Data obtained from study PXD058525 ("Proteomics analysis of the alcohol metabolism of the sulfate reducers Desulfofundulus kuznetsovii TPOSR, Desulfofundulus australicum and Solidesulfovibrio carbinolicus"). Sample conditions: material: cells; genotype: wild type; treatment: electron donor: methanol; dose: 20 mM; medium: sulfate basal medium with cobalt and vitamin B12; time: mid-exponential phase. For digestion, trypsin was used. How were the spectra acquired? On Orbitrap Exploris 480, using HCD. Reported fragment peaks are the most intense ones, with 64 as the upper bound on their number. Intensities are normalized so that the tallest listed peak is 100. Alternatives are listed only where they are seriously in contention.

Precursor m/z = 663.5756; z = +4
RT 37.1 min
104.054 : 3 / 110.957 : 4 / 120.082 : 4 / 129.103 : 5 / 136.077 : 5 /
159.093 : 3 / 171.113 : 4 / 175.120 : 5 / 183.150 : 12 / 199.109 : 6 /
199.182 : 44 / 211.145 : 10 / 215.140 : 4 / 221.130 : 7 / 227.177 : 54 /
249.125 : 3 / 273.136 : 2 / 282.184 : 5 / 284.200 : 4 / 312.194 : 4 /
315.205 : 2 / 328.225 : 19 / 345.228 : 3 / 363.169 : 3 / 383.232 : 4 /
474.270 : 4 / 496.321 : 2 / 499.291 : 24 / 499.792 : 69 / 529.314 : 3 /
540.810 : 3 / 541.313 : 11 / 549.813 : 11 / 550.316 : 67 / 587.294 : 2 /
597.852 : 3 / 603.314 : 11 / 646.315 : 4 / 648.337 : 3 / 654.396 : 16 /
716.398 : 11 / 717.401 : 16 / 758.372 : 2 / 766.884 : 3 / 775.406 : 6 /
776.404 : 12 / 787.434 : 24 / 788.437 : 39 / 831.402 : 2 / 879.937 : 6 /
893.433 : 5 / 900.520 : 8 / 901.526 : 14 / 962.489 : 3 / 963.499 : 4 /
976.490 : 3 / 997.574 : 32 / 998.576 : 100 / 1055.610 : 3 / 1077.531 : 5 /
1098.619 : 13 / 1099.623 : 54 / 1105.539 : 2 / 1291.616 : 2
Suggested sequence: YKGLGEMNPEQLWETTMNPEKR (90%)
Elemental formula: C115H179N31O37S2
Calculated mass: 2650.2520 Da
Precursor error: +8.0 ppm
Share of listed intensity explained: 6%
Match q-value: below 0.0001
Source protein: DNA gyrase subunit B (gyrB, A0A4V0YQB4)
Protein positions: 739-760
Observed mass: 2650.273 Da
Stretches of unproven order: Y1-E6, M7-N8, Q11-L12, T15-N18, P19-K21
Labelled peaks:
  175.120 y1 +R
  529.314 y4 +PEK
  976.490 y8
  1105.539 y9 +E
  1291.616 y10 +W
  646.315 y10(2+)
  766.884 y12(2+) +QL
  831.402 y13(2+) +E
  879.937 y14(2+) +P
  648.337 b6
  893.433 b8 +MN
  758.372 y12-NH3(2+)
  104.054 Imm-M
  136.077 Imm-Y
  159.093 Imm-W
Probable second peptide in the scan: LITPIAIEEGLR/2 at m/z 662.90, with b2 227.177, b3 328.225, y3 345.228, y4 474.270, y5 603.314, y6 716.398, y7 787.434, y8 900.520, y9 997.574, y10 1098.619